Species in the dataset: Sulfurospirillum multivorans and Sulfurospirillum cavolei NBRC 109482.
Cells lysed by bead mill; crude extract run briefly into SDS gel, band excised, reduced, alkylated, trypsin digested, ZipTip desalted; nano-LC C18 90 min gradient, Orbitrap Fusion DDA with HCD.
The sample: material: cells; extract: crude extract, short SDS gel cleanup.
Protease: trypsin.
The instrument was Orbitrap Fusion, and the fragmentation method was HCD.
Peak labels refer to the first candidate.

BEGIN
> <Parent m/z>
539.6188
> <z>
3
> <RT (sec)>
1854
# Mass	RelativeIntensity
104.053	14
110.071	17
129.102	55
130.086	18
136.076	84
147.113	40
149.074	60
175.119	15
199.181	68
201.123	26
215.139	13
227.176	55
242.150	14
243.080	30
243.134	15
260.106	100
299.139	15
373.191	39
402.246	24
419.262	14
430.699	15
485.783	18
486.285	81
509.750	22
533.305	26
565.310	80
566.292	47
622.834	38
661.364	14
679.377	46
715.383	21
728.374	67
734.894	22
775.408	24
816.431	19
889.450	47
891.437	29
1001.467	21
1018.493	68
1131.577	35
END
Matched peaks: 104.053 is imm. M, 129.102 is y1-H2O, 130.086 is y1-NH3, 147.113 is y1, 199.181 is LL-CO internal, 215.139 is IE-CO internal, 227.176 is LL internal, 242.150 is QL internal, 243.080 is b2-NH3, 243.134 is IE internal, 260.106 is b2, 373.191 is b3, 419.262 is y4, 509.750 is y9 2+, 533.305 is y5, 566.292 is y10 2+, 622.834 is y11 2+, 661.364 is y6, 679.377 is y12 2+, 734.894 is y13-NH3 2+, 775.408 is y7, 889.450 is y8, 1001.467 is y9-NH3, 1018.493 is y9, 1131.577 is y10
Best match: MQLLIENNQNSGKK
Estimated probability: 0.99
Next best: none close
PTMs: none | Calculated monoisotopic mass: 1615.8352 Da | Precursor mass error: -0.4 ppm | Matched intensity: 61% | Cleavages seen: 10 of 13